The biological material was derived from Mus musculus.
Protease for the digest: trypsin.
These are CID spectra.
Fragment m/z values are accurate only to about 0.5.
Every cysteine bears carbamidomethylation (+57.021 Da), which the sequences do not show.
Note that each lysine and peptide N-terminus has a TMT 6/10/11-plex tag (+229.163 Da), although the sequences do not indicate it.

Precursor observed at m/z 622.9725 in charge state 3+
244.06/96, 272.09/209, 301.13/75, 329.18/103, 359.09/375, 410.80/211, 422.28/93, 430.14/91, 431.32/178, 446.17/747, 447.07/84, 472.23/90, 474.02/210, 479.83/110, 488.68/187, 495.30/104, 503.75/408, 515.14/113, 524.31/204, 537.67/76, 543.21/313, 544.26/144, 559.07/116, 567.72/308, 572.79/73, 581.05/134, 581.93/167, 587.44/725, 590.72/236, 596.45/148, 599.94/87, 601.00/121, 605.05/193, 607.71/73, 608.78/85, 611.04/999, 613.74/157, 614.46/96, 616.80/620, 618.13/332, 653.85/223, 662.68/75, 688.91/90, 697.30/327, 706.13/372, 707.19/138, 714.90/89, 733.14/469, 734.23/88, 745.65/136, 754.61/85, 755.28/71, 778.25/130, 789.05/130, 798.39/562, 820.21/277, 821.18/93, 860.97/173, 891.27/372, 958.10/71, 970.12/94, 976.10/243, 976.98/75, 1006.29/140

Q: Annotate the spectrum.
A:
272.09	y_2
359.09	y_3
474.02	y_4
618.13	y_6
733.14	y_7
431.32	y_8(2+)
976.10	y_9
488.68	y_9(2+)
524.31	y_10(2+)
581.05	y_11(2+)
662.68	y_12(2+)
329.18	b_1
430.14	b_2
543.21	b_3
706.13	b_4
820.21	b_5
891.27	b_6
1006.29	b_7
503.75	b_7(2+)
567.72	b_8(2+)
697.30	b_11(2+)
754.61	b_12(2+)
798.39	b_13(2+)
958.10	y_9-18
301.13	a_1
515.14	a_3 or y_10-18(2+)
653.85	b_10(2+) or y_12-18(2+)
616.80	parent-18(3+)
544.26	b_3 M+1
707.19	b_4 M+1
734.23	y_7 M+1
821.18	b_5 M+1
976.98	y_9 M+1

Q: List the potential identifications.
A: VTLYNADQDGSDSPR 0.99

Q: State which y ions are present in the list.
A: y2, y3, y4, y6, y7, y8, y9, y10, y11 and y12.

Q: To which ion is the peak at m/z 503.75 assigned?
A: m/z: 503.75 | Ion: b_7(2+) | Description: the first 7 residues (VTLYNAD), charge 2+

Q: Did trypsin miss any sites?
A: No missed cleavages.